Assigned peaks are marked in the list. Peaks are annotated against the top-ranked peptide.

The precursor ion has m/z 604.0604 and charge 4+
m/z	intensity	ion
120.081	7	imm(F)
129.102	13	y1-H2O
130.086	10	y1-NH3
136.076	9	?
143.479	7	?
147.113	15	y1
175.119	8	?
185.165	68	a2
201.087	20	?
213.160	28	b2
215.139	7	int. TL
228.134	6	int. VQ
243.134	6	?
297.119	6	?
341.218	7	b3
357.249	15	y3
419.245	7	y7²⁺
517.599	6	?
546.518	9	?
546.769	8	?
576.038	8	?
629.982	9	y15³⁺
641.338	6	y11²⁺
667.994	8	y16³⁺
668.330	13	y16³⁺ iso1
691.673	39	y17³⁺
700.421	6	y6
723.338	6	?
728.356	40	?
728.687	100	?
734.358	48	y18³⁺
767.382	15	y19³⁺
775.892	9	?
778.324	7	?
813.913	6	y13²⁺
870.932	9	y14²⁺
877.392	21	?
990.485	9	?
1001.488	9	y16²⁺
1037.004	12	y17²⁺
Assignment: IVQANFNC(+57.02)K(+57.02)SVEEHETLPLK
Confidence in the match: likely, 75%

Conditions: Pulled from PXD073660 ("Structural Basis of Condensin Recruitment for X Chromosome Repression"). The material is from Caenorhabditis elegans. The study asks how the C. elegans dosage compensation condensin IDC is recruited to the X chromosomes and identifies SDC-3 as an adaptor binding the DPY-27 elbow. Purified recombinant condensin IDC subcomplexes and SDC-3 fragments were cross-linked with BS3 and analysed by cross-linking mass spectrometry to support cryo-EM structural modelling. The sample: treatment: BS3 cross-linking; dose: 0.5 mM BS3; extract: in-gel trypsin digest of cross-linked bands. The proteins had been digested by trypsin. The instrument used was Orbitrap Ascend.